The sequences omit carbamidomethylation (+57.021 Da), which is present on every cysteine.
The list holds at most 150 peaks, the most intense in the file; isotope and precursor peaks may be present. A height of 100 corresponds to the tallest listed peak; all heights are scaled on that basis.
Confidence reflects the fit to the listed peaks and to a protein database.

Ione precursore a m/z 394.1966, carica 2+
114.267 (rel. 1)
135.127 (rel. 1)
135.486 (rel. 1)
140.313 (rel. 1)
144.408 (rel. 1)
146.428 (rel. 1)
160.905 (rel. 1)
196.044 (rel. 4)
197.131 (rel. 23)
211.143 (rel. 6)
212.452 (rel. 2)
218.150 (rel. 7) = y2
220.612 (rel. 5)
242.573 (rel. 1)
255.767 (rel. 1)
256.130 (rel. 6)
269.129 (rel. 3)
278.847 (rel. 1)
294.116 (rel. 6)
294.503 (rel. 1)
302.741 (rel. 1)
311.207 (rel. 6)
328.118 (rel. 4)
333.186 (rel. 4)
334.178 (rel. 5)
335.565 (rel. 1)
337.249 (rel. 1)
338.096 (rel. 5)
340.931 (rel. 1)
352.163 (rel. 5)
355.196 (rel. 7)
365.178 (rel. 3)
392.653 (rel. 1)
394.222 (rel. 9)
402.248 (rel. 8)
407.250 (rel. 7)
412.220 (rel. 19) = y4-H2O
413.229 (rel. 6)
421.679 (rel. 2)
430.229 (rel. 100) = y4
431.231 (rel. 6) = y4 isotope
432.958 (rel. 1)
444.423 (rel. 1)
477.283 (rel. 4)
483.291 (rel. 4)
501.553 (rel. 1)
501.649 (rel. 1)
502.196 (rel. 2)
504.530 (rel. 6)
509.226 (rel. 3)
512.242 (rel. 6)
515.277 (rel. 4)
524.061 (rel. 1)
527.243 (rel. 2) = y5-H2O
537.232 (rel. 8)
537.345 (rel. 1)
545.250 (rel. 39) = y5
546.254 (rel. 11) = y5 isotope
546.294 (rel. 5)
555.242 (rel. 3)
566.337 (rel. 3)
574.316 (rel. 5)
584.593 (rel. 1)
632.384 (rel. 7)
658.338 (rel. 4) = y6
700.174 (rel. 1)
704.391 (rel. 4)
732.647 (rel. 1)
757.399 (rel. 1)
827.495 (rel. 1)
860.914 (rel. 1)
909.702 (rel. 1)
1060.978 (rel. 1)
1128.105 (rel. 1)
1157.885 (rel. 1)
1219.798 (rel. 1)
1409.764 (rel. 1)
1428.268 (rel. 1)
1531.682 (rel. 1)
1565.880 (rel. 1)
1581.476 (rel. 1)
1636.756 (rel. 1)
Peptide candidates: {"ELDPDAK": 0.95}
Mods: none | Chemical formula: C33H54N8O14 | Calculated mass: 786.3759 Da | Share of listed intensity explained: 45% | Cleavages seen: 4 of 6 | Protein's organism: Acetivibrio thermocellus | Order not shown by the fragments: P4-D5, A6-K7

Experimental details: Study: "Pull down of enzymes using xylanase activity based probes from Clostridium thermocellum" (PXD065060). Derived from Acetivibrio thermocellus DSM 2360. Enzyme used for proteolysis: trypsin. Spectra were acquired on timsTOF HT.